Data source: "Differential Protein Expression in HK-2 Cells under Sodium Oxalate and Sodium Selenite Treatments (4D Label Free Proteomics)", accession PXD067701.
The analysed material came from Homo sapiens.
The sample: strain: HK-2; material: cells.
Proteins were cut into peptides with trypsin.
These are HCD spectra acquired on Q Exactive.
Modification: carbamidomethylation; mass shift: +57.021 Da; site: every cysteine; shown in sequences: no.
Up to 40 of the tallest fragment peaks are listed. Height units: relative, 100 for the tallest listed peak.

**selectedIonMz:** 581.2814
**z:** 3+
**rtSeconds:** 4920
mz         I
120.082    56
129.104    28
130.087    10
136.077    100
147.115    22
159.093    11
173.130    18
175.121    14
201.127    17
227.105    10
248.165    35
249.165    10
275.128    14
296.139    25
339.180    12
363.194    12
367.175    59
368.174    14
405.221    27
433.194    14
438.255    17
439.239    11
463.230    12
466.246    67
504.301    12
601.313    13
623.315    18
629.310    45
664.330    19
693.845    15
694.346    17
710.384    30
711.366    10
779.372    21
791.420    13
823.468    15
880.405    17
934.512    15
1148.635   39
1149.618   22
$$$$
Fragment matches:
  175.121 y1 +R
  405.221 y3 +VM
  504.301 y4 +V
  664.330 y5 +C
  779.372 y6 +D
  880.405 y7 +T
  120.082 immonium F
  159.093 immonium W
Leading candidate: FEQWGTLTDCVVMR (80%)